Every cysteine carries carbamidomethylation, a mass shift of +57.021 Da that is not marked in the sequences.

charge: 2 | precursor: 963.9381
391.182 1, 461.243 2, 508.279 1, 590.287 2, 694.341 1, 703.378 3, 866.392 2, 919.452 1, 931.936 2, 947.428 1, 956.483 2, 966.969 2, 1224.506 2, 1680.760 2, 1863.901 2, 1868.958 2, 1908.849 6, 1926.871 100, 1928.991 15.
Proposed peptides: {"VM[Oxidation]K[hydroxyisobutyryl]ELDENGDGEVDFK": "low, 40%"}
Annotated peaks:
461.243  b3
508.279  y4
590.287  b4
694.341  y6
703.378  b5
866.392  y8
931.936  precursor-CH4SO++
1224.506  y11
1680.760  y14
1926.871  precursor

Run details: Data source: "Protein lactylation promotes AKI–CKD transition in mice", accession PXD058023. The analysed material came from Mus musculus. Sample details: material: kidney. Proteins were digested with trypsin. The instrument was timsTOF Pro. Charge deconvolution was applied to those fragments whose charge was readable.